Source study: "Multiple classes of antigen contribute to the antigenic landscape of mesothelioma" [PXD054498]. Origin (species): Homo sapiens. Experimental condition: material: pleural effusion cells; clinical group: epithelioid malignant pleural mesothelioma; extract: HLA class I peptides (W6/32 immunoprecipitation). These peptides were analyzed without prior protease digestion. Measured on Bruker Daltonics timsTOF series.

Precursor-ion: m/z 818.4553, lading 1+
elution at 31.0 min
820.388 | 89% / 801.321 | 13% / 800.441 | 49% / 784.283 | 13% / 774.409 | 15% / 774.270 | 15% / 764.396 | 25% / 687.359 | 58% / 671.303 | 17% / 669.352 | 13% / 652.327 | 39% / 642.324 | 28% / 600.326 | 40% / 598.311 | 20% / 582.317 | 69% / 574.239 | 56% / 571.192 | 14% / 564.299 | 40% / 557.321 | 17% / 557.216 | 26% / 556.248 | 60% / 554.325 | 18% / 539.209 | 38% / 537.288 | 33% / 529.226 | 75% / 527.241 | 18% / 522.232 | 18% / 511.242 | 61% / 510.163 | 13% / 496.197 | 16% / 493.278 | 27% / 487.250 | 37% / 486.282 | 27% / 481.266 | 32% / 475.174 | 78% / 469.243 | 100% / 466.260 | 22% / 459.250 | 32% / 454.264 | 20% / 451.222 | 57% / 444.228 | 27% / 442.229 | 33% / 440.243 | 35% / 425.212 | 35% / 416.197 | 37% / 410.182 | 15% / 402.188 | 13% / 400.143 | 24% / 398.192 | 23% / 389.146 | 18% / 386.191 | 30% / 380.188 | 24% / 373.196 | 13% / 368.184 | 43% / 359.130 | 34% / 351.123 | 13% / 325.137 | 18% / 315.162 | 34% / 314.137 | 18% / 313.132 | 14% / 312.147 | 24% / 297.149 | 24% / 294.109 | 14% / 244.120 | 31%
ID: TAAAATLSL
Conf.: 0.70
Lower-ranked matches: GEKATISI, probability 0.15; ISNTAISI, probability 0.10
More than one sequence is compatible with the scan.
Observed mass: 817.448 Da
Peak identities for the leading candidate:
820.388 | 89% "unknown" / 801.321 | 13% "unknown" / 800.441 | 49% "p-H2O" / 784.283 | 13% "unknown" / 774.409 | 15% "unknown" / 774.270 | 15% "unknown" / 764.396 | 25% "unknown" / 687.359 | 58% "b8" / 671.303 | 17% "unknown" / 669.352 | 13% "b8-H2O" / 652.327 | 39% "unknown" / 642.324 | 28% "unknown" / 600.326 | 40% "b7" / 598.311 | 20% "unknown" / 582.317 | 69% "b7-H2O" / 574.239 | 56% "unknown" / 571.192 | 14% "unknown" / 564.299 | 40% "unknown" / 557.321 | 17% "y6-H2O" / 557.216 | 26% "unknown" / 556.248 | 60% "unknown" / 554.325 | 18% "unknown" / 539.209 | 38% "unknown" / 537.288 | 33% "unknown" / 529.226 | 75% "unknown" / 527.241 | 18% "unknown" / 522.232 | 18% "unknown" / 511.242 | 61% "unknown" / 510.163 | 13% "unknown" / 496.197 | 16% "unknown" / 493.278 | 27% "unknown" / 487.250 | 37% "b6" / 486.282 | 27% "y5-H2O" / 481.266 | 32% "unknown" / 475.174 | 78% "unknown" / 469.243 | 100% "b6-H2O" / 466.260 | 22% "unknown" / 459.250 | 32% "a6" / 454.264 | 20% "unknown" / 451.222 | 57% "unknown" / 444.228 | 27% "unknown" / 442.229 | 33% "unknown" / 440.243 | 35% "unknown" / 425.212 | 35% "unknown" / 416.197 | 37% "unknown" / 410.182 | 15% "unknown" / 402.188 | 13% "unknown" / 400.143 | 24% "unknown" / 398.192 | 23% "unknown" / 389.146 | 18% "unknown" / 386.191 | 30% "b5" / 380.188 | 24% "unknown" / 373.196 | 13% "unknown" / 368.184 | 43% "b5-H2O" / 359.130 | 34% "unknown" / 351.123 | 13% "unknown" / 325.137 | 18% "unknown" / 315.162 | 34% "b4" / 314.137 | 18% "unknown" / 313.132 | 14% "unknown" / 312.147 | 24% "unknown" / 297.149 | 24% "b4-H2O" / 294.109 | 14% "unknown" / 244.120 | 31% "b3"